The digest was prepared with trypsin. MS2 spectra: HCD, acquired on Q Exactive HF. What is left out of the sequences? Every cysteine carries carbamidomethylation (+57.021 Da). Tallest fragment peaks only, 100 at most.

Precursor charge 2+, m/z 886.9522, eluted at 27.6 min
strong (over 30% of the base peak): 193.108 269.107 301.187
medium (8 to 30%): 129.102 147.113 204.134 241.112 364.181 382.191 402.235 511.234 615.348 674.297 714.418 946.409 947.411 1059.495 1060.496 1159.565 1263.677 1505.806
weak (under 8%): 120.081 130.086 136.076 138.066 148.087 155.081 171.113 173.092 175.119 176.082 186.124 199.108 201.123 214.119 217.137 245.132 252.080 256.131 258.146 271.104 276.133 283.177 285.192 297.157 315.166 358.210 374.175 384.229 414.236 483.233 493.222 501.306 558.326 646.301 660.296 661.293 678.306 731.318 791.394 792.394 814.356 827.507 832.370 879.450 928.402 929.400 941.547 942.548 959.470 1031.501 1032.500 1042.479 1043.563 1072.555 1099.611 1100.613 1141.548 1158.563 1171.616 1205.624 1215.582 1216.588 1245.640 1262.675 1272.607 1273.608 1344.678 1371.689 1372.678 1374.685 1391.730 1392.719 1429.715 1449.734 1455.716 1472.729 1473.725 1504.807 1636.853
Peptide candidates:
1. HMLEYGTNIVGGVTPGK	0.99
Monoisotopic mass: 1771.8927 Da
Cleavages seen: 15 of 16
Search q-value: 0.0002
Order not shown by the fragments: H1-M2
Identified fragments: 129.102 (y1-H2O), 130.086 (y1-NH3), 136.076 (imm Y), 147.113 (y1), 155.081 (int. PG), 171.113 (int. TP-CO), 186.124 (y2-H2O), 199.108 (int. TP), 201.123 (int. VT), 204.134 (y2), 214.119 (int. VGG), 217.137 (int. ML-CO), 241.112 (a2), 245.132 (int. ML), 256.131 (int. TPG), 258.146 (int. GVT), 269.107 (b2), 283.177 (y3-H2O), 301.187 (y3), 315.166 (int. GGVT), 364.181 (b3-H2O), 374.175 (int. MLE), 382.191 (b3), 384.229 (y4-H2O), 402.235 (y4), 493.222 (b4-H2O), 501.306 (y5), 511.234 (b4), 558.326 (y6), 615.348 (y7), 646.301 (a5), 674.297 (b5), 714.418 (y8), 731.318 (b6), 814.356 (b7-H2O), 827.507 (y9), 832.370 (b7), 928.402 (b8-H2O), 941.547 (y10), 946.409 (b8), 1031.501 (a9), 1059.495 (b9), 1099.611 (y12), 1158.563 (b10), 1215.582 (b11), 1245.640 (y13-NH3), 1262.675 (y13), 1272.607 (b12), 1374.685 (y14-NH3), 1391.730 (y14), 1472.729 (b14), 1504.807 (y15)